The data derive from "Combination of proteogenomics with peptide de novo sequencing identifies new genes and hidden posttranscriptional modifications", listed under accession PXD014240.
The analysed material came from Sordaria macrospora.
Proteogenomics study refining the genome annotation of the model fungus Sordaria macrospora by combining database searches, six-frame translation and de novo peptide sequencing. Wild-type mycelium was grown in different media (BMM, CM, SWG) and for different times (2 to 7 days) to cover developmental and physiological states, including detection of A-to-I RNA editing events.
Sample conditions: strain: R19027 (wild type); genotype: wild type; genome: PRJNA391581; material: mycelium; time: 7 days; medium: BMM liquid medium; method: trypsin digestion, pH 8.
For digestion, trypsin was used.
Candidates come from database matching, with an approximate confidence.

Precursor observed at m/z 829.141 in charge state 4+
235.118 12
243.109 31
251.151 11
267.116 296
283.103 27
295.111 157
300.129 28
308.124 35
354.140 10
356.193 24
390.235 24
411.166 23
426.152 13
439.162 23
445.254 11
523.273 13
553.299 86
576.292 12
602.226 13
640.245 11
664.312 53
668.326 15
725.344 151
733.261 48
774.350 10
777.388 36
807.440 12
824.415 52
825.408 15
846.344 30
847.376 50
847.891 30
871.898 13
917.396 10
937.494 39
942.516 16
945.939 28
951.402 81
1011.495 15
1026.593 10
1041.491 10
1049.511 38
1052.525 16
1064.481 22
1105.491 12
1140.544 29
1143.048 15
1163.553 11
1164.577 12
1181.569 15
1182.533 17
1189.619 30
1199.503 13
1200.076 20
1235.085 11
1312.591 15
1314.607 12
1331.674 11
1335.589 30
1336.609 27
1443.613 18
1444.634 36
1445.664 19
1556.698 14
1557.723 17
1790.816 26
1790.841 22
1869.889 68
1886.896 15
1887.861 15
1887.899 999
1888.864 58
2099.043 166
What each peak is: 1887.899 y16, 267.116 a2, 295.111 b2, 725.344 y6, 553.299 y4, 1869.889 y16-H2O, 824.415 y7, 733.261 b6, 937.494 y8, 1049.511 y18^2+, 308.124 int SGY, 243.109 int ANG, 846.344 b7, 300.129 int NGQ, 390.235 y3, 356.193 int LANG, 439.162 int YMSG, 1790.841 y15, 1052.525 y9, 1181.569 y10, 1312.591 y11, 668.326 y5, 426.152 b3, 1199.503 b11-NH3, 576.292 int PPHLM, 1314.607 b24-H2O^2+, 235.118 int PH, 1163.553 y10-H2O, 445.254 int LPPH, 251.151 int HL, 917.396 b8
What it could be:
1) MYMSGYLANGQPLPPHLMMEDIVGDYKDK, almost certain, 99%
PTMs: none
Formula: C147H225N35O44S4
Calculated monoisotopic mass: 3312.5327 Da
Cleavages seen: 17 of 28
Measured neutral mass: 3312.535 Da